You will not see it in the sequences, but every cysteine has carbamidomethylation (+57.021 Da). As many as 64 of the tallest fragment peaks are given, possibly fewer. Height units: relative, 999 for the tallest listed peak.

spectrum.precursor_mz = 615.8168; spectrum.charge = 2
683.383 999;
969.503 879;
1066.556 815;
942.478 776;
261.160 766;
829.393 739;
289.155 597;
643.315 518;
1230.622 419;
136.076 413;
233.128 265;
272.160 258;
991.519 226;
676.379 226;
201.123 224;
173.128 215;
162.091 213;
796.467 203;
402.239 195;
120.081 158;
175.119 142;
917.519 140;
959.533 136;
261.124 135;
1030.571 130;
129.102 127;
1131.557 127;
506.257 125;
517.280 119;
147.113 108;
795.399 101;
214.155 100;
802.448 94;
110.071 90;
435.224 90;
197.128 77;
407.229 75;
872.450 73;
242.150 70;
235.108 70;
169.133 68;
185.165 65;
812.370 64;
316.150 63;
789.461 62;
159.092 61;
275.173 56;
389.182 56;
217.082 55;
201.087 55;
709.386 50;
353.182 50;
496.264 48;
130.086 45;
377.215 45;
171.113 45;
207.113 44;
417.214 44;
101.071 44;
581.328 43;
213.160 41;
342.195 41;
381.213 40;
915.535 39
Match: [Delta:H(2)C(2)]-VYLWHETTR
Certainty: very low
Explained peaks:
110.071	immonium H
136.076	immonium Y
159.092	immonium W
175.119	y1
261.160	a2
289.155	b2
377.215	y3
402.239	b3
506.257	y4
643.315	y5
812.370	y6-NH3
829.393	y6
942.478	y7
1230.622	precursor

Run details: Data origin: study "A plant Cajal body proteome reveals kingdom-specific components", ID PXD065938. The analysed material came from Nicotiana benthamiana. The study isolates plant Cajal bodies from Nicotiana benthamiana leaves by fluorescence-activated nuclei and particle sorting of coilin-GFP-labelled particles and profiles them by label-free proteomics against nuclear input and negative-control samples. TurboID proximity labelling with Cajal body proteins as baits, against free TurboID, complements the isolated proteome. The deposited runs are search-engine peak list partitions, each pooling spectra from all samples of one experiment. The peptides result from digestion with trypsin. The software merged each recognised isotope cluster into one peak at charge 1.